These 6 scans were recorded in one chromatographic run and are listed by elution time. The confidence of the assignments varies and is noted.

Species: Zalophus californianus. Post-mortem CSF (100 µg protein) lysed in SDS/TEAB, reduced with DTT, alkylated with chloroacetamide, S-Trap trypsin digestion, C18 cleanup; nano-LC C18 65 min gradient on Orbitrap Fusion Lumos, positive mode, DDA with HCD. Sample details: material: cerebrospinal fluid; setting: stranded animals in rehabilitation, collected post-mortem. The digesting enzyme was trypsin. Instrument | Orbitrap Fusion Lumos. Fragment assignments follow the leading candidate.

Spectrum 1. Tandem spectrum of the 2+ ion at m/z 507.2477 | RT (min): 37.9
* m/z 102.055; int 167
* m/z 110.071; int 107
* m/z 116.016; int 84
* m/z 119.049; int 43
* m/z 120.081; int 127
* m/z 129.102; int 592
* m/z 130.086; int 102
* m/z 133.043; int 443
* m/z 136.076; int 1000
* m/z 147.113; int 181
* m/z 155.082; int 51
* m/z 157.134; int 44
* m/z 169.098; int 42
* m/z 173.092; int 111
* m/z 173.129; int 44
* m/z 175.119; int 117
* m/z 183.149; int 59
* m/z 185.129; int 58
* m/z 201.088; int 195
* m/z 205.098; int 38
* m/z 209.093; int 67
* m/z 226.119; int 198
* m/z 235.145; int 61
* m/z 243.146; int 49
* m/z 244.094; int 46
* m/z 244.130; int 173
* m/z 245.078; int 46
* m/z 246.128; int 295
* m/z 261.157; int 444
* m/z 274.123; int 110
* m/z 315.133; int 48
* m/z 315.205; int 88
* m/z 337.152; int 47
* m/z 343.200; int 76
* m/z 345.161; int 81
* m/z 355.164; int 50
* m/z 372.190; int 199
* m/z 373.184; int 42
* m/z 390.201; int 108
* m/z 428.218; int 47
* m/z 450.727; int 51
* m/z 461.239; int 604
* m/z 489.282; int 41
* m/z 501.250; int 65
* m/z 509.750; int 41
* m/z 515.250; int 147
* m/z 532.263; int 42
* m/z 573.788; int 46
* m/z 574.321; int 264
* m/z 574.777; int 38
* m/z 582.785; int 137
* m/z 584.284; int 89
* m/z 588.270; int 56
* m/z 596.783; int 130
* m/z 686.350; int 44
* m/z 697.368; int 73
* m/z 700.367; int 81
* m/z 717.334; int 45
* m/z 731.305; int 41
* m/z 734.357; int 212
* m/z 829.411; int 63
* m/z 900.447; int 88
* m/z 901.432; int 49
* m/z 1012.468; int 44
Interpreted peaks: none made
Possible peptides: no peptide assigned
Part of the spectrum fits: KVDKNDEAEYVC[Carbamidomethyl]IAENK [z=4] - y1 147.113, y2 261.157, b3 343.200, y3 390.201, y4 461.239, y5 574.321, b6 700.367, b7 829.411, b8 900.447

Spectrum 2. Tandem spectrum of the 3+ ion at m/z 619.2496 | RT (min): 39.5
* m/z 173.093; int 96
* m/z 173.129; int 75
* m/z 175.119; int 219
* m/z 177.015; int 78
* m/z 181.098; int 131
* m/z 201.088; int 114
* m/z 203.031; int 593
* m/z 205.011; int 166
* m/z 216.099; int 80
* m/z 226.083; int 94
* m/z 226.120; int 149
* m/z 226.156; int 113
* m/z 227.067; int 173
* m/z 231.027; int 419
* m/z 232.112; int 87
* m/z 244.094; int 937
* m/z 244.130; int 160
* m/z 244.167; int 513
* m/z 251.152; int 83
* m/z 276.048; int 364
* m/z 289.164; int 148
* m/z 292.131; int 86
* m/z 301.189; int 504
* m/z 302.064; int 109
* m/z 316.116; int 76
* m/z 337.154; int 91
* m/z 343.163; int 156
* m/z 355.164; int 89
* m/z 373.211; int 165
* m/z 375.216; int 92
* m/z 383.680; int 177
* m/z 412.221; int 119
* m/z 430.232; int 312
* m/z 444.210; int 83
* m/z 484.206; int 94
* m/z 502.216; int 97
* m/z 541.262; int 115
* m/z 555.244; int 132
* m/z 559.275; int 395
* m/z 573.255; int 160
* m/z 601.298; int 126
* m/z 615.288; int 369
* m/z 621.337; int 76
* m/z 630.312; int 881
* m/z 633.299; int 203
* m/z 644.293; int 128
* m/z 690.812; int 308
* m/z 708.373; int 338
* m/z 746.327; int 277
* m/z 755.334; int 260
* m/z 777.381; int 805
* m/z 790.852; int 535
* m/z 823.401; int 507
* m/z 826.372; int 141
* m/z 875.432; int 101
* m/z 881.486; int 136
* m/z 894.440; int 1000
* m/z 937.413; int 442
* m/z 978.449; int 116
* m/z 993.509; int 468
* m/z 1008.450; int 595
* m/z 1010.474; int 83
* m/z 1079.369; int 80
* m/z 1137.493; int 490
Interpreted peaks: none made
Possible peptides: unidentified

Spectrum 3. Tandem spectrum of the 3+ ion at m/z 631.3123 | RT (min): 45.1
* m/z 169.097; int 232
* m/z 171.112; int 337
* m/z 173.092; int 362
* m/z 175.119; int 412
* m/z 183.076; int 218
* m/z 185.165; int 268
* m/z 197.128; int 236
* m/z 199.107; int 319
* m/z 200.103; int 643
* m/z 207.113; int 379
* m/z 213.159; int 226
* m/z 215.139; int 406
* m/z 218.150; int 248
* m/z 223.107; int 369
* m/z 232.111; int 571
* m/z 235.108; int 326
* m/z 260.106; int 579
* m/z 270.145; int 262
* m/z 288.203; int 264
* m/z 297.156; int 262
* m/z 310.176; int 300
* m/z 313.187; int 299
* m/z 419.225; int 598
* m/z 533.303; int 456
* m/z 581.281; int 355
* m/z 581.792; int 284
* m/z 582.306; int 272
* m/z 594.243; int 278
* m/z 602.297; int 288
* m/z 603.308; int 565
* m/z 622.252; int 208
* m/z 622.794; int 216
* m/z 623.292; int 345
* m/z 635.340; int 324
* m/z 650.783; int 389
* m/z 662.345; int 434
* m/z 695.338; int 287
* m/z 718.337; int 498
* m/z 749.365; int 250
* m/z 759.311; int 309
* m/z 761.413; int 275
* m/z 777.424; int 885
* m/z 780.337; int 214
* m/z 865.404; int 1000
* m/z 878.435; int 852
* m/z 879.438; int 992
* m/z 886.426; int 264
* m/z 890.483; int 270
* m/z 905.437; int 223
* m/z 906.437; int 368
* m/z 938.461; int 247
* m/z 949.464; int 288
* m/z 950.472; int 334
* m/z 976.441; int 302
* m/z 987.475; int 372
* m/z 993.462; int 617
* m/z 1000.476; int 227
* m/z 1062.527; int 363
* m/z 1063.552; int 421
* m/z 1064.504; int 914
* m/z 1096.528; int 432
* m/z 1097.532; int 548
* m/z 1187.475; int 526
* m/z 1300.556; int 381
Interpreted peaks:
310.176  y2
602.297  b5
635.340  y5
950.472  b9
1096.528  y10
1097.532  y10 13C
Possible peptides:
* VKQDMPPPGGYSPIDYK [low]
Likely interfering peptide: FSVC[Carbamidomethyl]VLGDQQHC[Carbamidomethyl]DEAK [z=3] - y2 218.150, b2 235.108, y5 622.252, y6 759.311, y10 1187.475, y11 1300.556

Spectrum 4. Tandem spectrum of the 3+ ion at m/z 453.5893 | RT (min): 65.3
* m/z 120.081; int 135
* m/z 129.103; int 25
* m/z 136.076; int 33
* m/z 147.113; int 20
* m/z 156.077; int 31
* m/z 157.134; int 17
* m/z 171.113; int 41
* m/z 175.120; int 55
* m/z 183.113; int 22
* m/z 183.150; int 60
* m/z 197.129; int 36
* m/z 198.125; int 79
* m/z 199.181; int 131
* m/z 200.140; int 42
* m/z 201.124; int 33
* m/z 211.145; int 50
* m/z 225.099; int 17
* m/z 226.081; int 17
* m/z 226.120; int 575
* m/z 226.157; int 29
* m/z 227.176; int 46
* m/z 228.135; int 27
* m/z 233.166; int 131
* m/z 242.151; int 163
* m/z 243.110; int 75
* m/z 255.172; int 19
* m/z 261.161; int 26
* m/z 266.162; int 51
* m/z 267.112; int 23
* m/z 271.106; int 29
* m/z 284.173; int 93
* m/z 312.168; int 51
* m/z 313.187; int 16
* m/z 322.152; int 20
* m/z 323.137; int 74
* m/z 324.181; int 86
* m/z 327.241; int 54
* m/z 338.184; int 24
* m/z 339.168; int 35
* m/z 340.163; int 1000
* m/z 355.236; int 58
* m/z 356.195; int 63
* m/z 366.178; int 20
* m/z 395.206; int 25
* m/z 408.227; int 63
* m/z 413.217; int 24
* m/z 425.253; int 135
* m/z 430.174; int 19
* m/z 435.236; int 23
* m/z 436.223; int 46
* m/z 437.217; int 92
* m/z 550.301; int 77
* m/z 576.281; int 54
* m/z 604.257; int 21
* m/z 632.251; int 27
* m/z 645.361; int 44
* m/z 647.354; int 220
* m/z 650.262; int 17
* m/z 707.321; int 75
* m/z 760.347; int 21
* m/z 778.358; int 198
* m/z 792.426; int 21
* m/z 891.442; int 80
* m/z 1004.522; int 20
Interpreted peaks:
129.103  y1-H2O
136.076  imm Y
147.113  y1
200.140  a2
228.135  b2
266.162  y2-H2O
284.173  y2
324.181  y5++
339.168  b3-H2O
647.354  y5
Possible peptides:
* QVEKRATYVHK [very low]

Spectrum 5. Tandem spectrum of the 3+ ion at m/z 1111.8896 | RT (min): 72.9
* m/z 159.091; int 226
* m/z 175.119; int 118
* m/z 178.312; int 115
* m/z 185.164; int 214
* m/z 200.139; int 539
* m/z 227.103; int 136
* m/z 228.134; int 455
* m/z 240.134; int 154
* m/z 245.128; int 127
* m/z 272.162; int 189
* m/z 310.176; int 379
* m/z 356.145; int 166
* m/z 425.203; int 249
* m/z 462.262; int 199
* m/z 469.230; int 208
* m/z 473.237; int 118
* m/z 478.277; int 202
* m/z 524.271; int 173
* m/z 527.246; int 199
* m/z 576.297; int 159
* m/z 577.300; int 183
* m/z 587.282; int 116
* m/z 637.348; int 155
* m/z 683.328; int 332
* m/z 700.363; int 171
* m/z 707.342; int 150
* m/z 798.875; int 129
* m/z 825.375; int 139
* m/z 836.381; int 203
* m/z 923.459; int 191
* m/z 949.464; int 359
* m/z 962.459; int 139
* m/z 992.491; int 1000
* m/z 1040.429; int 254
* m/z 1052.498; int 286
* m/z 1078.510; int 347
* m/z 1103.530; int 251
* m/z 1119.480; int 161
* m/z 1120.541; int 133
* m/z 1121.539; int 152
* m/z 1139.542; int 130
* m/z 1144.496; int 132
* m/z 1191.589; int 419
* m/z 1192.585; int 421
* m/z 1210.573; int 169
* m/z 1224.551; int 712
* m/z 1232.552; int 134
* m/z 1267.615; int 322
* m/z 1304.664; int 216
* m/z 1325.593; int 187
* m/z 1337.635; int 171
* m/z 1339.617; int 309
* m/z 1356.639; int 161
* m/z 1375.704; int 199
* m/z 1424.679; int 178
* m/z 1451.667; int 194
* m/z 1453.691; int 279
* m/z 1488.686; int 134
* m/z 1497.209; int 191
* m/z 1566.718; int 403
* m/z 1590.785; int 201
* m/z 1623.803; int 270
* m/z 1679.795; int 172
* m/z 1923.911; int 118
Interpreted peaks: none made
Possible peptides: no reliable match
Part of the spectrum fits: WNPFIDNIIASC[Carbamidomethyl]SEDTSVR [z=2] - y1 175.119, y9 1040.429, y11 1224.551, y12 1337.635, y15 1679.795, y17 1923.911

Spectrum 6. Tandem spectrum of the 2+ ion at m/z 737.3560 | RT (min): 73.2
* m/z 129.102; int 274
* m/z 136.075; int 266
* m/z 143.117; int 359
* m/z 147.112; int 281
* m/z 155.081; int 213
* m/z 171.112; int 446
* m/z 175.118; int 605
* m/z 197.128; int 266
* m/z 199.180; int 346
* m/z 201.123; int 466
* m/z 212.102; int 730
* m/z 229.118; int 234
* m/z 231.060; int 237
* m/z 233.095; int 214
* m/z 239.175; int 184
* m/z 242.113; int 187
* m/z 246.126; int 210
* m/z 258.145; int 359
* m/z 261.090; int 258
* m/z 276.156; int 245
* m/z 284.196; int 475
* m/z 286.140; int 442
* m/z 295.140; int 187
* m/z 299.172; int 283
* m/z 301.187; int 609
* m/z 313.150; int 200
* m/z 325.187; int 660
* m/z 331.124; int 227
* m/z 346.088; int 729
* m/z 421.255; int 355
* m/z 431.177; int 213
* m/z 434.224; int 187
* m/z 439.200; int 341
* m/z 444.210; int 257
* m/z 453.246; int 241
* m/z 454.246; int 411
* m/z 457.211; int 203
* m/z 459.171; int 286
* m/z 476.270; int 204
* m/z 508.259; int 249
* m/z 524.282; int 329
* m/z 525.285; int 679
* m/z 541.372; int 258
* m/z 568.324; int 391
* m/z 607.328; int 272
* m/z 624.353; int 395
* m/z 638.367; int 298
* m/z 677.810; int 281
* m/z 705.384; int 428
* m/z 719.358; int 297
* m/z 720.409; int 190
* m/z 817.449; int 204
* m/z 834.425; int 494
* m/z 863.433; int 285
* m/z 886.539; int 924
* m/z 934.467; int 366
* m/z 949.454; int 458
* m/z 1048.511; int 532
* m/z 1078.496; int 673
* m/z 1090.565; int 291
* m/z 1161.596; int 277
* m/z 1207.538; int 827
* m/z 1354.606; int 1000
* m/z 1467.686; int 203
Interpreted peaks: none made
Possible peptides: none found